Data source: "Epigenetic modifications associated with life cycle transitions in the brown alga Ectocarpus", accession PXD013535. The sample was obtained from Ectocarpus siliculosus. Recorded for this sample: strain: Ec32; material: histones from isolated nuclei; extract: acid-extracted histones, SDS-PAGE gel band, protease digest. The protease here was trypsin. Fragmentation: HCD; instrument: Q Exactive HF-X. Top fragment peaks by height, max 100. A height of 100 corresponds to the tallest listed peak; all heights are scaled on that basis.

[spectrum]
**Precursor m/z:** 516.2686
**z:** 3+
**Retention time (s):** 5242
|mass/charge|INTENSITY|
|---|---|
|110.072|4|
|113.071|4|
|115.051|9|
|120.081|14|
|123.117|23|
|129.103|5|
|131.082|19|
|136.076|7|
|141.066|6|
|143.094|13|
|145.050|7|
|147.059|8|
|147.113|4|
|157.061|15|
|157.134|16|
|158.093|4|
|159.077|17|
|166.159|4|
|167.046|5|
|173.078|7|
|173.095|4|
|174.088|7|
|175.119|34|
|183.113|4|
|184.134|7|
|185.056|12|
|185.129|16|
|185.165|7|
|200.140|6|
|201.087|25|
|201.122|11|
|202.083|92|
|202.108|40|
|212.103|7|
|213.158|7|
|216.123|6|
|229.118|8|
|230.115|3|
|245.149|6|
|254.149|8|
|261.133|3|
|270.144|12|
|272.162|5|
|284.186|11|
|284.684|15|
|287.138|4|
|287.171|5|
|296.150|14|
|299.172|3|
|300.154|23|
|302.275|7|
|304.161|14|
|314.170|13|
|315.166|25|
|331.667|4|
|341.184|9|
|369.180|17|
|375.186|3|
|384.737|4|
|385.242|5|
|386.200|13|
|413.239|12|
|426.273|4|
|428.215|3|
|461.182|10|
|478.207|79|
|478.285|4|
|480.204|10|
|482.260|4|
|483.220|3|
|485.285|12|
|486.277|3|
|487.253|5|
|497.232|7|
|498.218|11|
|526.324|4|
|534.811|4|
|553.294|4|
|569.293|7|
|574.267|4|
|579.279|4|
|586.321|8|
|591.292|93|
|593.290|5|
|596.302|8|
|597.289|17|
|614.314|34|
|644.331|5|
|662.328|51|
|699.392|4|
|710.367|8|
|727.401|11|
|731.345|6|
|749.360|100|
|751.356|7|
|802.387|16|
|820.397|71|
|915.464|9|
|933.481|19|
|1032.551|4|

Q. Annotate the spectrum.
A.
y1 +R 175.119
y2 +E 304.161
y3 +C[Propionamide] 478.207
y4 +L 591.292
y4^2 296.150
y5 +A 662.328
y5^2 331.667
y6 +S 749.360
y6^2 375.186
y7 +A 820.397
y8 +L 933.481
y9 +V 1032.551
y13^3 487.253
b2 +SN 202.083
b3 +I 315.166
b4 +A 386.200
b6 +EV 614.314
b7 +L 727.401
y1-NH3 158.093
y2-NH3 287.138
y3-NH3 461.182
y4-NH3 574.267
y6-H2O 731.345
y7-H2O 802.387
y8-H2O 915.464
b2-NH3 185.056
b4-NH3 369.180
b5-H2O 497.232
b5-NH3 498.218
b6-H2O 596.302
b6-NH3 597.289
b7-NH3 710.367
a2 174.088
a3 287.171
a6 586.321
int(AS-CO) 131.082
int(AS-H2O) 141.066
int(IA-CO) 157.134
int(AS) 159.077
int(IA) 185.129
int(VL-CO) 185.165
int(AE) 201.087
int(EV-CO) 201.122
int(ASA-H2O) 212.103
int(VL) 213.158
int(EV) 229.118
int(ASA) 230.115
int(LAS-H2O) 254.149
int(LAS) 272.162
int(NIA) 299.172
int(AEV) 300.154
int(IAE) 314.170
int(IAEV) 413.239
int(NIAE) 428.215

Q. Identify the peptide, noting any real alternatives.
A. SNIAEVLASALC[Propionamide]ER (confidence 90%)